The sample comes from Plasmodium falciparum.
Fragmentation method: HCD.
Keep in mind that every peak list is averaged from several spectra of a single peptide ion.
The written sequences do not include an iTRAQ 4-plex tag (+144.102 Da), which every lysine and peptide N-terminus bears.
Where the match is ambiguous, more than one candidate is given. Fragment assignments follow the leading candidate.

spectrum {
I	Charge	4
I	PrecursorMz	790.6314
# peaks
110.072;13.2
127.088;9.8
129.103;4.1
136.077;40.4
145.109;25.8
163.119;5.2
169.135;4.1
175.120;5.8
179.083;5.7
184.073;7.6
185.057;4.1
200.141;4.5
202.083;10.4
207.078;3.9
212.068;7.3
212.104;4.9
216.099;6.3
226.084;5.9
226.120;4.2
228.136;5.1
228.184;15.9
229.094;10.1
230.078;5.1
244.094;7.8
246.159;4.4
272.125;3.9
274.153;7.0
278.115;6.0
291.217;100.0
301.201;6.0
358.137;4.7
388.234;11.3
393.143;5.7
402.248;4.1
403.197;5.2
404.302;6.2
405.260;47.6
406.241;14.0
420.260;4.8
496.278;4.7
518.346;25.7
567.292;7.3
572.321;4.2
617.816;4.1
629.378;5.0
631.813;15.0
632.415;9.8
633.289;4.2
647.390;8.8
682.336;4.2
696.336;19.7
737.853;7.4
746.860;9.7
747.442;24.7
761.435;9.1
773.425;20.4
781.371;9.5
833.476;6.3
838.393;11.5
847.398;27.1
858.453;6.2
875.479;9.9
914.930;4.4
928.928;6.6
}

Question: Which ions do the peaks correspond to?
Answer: 291.217 y1 +K, 405.260 y2 +N, 518.346 y3 +I, 647.390 y4 +E, 761.435 y5 +N, 875.479 y6 +N, 274.153 b1 +E, 403.197 b2 +E, 633.289 b4 +TE, 567.292 b7++ +NKN, 631.813 b8++ +E, 696.336 b9++ +E, 746.860 b10++ +T, 847.398 b12++ +SN, 928.928 b13++ +Y, 388.234 y2-NH3, 629.378 y4-H2O, 858.453 y6-NH3, 737.853 b10-H2O++, 781.371 b11-H2O++, 838.393 b12-H2O++, 246.159 a1, 184.073 internal-SN-H2O, 200.141 internal-NL-CO, 202.083 internal-SN, 216.099 internal-EN-CO, 226.084 internal-EN-H2O, 228.136 internal-NL, 229.094 internal-NN, 244.094 internal-EN, 278.115 internal-NY, 358.137 internal-NNE, 136.077 immonium Y, 145.109 cleaved tag

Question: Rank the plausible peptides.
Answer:
#1 EETENKNEETSNYNSNLNNEINK (confidence 99%)

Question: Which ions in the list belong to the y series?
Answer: y1, y2, y3, y4, y5 and y6.

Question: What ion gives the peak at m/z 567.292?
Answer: The ion b7++ gives the peak at m/z 567.292; it corresponds to the first 7 residues (EETENKN), charge 2+.